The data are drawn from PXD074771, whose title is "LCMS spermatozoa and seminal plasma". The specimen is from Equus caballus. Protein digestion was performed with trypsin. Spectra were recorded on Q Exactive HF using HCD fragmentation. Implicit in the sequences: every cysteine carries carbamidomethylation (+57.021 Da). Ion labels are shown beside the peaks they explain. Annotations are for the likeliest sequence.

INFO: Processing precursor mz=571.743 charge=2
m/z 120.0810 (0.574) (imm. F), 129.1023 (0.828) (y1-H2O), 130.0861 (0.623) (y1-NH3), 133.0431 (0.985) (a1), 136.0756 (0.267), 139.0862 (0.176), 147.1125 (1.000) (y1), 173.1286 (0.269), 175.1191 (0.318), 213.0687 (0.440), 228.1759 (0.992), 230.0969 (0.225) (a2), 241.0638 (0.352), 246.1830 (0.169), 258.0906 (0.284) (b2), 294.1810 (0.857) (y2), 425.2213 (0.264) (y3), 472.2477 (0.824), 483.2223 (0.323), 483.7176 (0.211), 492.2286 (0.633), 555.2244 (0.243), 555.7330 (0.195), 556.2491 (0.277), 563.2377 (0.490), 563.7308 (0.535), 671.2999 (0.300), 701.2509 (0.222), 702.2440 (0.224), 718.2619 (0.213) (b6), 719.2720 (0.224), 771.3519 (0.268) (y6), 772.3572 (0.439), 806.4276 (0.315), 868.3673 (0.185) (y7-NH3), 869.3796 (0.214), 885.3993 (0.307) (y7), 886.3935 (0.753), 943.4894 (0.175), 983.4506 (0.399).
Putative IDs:
  CPNTNMMFK (confidence 0.99)
Theoretical neutral mass: 1141.4719 Da | Cleavages seen: 5 of 8 | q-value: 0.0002 | Organism: Equus caballus | Neutral mass: 1141.471 Da | Residues the ladder does not order: C1-P2, T4-M6